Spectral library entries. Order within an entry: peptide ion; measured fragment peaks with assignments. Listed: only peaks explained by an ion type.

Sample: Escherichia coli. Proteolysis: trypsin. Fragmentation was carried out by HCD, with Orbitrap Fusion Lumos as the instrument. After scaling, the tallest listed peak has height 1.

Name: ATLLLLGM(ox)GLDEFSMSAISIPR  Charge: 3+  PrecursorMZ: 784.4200
175.119 | 0.29 [y1]
268.166 | 0.28 [b3-H2O]
272.173 | 0.59 [y2]
385.257 | 0.47 [y3]
399.262 | 0.32 [b4]
472.290 | 0.92 [y4]
512.347 | 0.34 [b5]
585.374 | 0.93 [y5]
625.431 | 0.29 [b6]
656.412 | 0.58 [y6]
743.444 | 1.00 [y7]
863.914 | 0.22 [y16 2+]
864.413 | 0.27 [y16 2+ M+1]
874.485 | 0.37 [y8]
961.517 | 0.49 [y9]
1243.663 | 0.43 [b12]
1352.657 | 0.18 [y12]
Confidence in the match: confident, 99%

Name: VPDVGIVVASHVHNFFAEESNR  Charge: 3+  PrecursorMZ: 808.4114
169.134 | 0.11 [a2]
175.120 | 0.07 [y1]
197.129 | 0.09 [b2]
312.156 | 0.37 [b3]
369.178 | 0.10 [int(PDVG)]
383.230 | 0.16 [a4]
411.225 | 0.19 [b4]
468.247 | 0.09 [b5]
482.263 | 0.14 [int(PDVGI)]
505.238 | 0.06 [y4]
553.337 | 0.10 [a6]
581.331 | 0.18 [b6]
625.783 | 0.14 [y10 2+]
634.282 | 0.06 [y5]
655.868 | 0.07 [b13 2+]
675.318 | 0.06 [y11 2+]
680.400 | 0.09 [b7]
705.319 | 0.12 [y6]
712.890 | 0.06 [b14 2+]
743.848 | 0.09 [y12 2+]
775.389 | 0.73 [y21 3+]
787.364 | 0.13 [y13 2+]
802.413 | 0.05 [p-H2O 3+]
802.742 | 0.27 [p-NH3 3+]
822.882 | 0.21 [y14 2+]
852.388 | 0.13 [y7]
872.417 | 0.38 [y15 2+]
913.443 | 0.06 [y16-NH3 2+]
921.951 | 0.65 [y16 2+]
978.493 | 0.16 [y17 2+]
999.456 | 0.13 [y8]
1007.004 | 1.00 [y18 2+]
1056.538 | 0.18 [y19 2+]
1057.040 | 0.28 [y19 2+ M+1]
1105.546 | 0.06 [y20-NH3 2+]
1113.500 | 0.26 [y9]
1114.052 | 0.40 [y20 2+]
1162.578 | 0.11 [y21 2+]
1163.080 | 0.22 [y21 2+ M+1]
1173.667 | 0.06 [b12]
1250.559 | 0.32 [y10]
1349.627 | 0.12 [y11]
Confidence in the match: confident, 99%